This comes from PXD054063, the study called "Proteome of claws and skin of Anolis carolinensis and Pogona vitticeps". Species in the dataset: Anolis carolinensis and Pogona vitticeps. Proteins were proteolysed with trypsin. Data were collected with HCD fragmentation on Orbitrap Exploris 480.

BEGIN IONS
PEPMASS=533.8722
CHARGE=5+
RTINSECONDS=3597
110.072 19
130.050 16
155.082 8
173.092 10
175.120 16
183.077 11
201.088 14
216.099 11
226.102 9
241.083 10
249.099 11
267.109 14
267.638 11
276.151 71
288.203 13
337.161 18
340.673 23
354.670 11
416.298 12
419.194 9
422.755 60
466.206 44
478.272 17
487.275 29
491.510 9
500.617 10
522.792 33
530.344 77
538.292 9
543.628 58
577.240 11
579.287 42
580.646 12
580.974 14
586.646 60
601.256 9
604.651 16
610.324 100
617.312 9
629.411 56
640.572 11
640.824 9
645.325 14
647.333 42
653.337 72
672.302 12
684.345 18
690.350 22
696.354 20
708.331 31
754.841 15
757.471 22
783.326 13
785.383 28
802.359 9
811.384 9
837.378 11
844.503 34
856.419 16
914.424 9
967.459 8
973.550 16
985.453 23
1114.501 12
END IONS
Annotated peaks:
610.324 y16^3
530.344 y4
653.337 y17^3
422.755 y7^2
586.646 y15^3
543.628 y14^3
629.411 y5
466.206 b4
579.287 b5
844.503 y7
522.792 y9^2
708.331 b6
487.275 y8^2
757.471 y6
696.354 y18^3
110.072 H immonium
337.161 b3
478.272 y8-H2O^2
973.550 y8
175.120 y1
754.841 b13^2
201.088 internal EA
267.109 internal HE
288.203 y2
416.298 y3
216.099 internal SQ
249.099 internal HE-H2O
183.077 b2-NH3
837.378 b7
354.670 b6^2
500.617 y13^3
173.092 internal EA-CO
419.194 b7^2
811.384 b14^2
Match: AQHELEEAEERADIAESQVNKLR
Reliability: almost certain, 99%
Modifications: none
Molecular formula: C110H181N35O42
Cleavages seen: 18 of 22
Measured neutral mass: 2664.325 Da